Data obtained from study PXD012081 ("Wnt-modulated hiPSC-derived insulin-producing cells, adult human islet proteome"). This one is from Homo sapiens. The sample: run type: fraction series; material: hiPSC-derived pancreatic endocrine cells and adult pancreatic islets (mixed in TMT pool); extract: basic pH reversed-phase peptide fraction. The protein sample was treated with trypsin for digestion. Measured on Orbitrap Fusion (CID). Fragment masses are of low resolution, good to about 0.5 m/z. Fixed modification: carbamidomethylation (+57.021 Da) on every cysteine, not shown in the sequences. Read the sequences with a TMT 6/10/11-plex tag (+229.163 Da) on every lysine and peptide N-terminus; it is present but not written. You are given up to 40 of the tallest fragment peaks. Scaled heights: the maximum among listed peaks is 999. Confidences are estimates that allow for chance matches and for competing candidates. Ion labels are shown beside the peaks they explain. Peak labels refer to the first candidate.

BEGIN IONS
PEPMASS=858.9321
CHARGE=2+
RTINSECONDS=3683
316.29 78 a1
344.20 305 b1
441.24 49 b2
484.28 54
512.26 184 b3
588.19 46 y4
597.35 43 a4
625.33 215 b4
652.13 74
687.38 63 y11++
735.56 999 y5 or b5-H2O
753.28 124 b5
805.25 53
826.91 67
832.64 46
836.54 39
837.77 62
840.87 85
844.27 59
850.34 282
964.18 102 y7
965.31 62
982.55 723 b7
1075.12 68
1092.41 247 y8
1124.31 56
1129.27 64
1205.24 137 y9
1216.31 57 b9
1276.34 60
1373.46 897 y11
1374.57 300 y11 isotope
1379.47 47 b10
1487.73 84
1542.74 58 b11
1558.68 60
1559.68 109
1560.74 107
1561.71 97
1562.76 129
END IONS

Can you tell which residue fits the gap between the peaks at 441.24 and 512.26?
Observed difference: 71.02. Matching residue: alanine (A). Residue mass: 71.04.

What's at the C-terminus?
It is arginine (R).

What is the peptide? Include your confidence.
NPAIQNDFSYYR
Certainty: secure
Other candidates: nothing close